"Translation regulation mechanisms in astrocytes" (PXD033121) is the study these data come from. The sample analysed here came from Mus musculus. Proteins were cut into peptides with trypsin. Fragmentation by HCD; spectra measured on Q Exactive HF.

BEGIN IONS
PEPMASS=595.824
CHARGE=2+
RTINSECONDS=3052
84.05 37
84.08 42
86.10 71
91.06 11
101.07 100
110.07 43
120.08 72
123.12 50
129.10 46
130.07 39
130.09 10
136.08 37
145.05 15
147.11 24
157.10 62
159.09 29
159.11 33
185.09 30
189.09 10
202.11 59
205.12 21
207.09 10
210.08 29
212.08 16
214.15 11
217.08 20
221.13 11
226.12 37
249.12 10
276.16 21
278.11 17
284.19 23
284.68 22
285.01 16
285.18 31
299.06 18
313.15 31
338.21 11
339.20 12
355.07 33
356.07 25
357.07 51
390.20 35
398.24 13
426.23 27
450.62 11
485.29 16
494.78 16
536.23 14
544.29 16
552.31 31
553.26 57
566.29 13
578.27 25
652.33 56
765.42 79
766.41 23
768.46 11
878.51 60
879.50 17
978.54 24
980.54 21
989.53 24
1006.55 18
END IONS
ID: SPQLLVYD(+57.02)AK
Match confidence: 0.75
Assignments: 101.07 (Imm-Q); 765.42 (y6); 86.10 (Imm-L/I); 157.10 (a2); 878.51 (y7); 553.26 (y4); 652.33 (y5); 129.10 (y1-H2O); 84.08 (Imm-K-NH3); 136.08 (Imm-Y); 84.05 (Imm-Q-NH3); 390.20 (y3); 552.31 (y9²⁺); 313.15 (b3); 185.09 (b2); 426.23 (b4); 989.53 (y8-NH3); 147.11 (y1); 1006.55 (y8); 494.78 (y8-H2O²⁺); 536.23 (y4-NH3); 398.24 (a4); 339.20 (internal-PQL); 130.09 (y1-NH3)